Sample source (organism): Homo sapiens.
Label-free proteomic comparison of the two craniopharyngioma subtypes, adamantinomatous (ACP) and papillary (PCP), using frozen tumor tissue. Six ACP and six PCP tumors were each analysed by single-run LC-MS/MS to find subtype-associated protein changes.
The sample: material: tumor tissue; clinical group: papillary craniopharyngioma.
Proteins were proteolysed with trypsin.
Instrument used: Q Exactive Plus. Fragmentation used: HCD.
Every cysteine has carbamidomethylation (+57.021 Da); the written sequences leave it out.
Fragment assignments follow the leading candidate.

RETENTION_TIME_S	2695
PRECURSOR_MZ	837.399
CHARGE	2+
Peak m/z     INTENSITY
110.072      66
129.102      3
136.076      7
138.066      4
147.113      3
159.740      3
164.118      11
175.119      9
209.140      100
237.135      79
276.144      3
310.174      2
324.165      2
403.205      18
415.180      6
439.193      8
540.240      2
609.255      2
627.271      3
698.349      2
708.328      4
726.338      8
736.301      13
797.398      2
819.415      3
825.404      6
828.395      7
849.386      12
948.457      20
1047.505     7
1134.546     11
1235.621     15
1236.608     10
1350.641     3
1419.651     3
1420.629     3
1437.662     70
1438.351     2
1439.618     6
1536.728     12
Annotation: 175.12: y1 | 403.21: y3 | 736.30: y6 | 849.39: y7 | 948.46: y8 | 1134.55: y10 | 1350.64: y12 | 1437.66: y13 | 1536.73: y14 | 237.14: b2 | 324.17: b3 | 439.19: b4 | 540.24: b5 | 627.27: b6 | 726.34: b7 | 825.40: b8 | 1419.65: y13-H2O | 1420.63: y13-NH3 | 609.26: b6-H2O | 708.33: b7-H2O | 209.14: a2 | 698.35: a7 | 828.40: precursor-H2O++ | 110.07: immonium H
Interpretation: HVSDTSVVLSMDNNR - 0.99
Mods: none; Share of listed intensity explained: 84%; Cleavages seen: 11 of 14; Precursor neutral mass: 1672.783 Da; Cleavage: one end was not made by the enzyme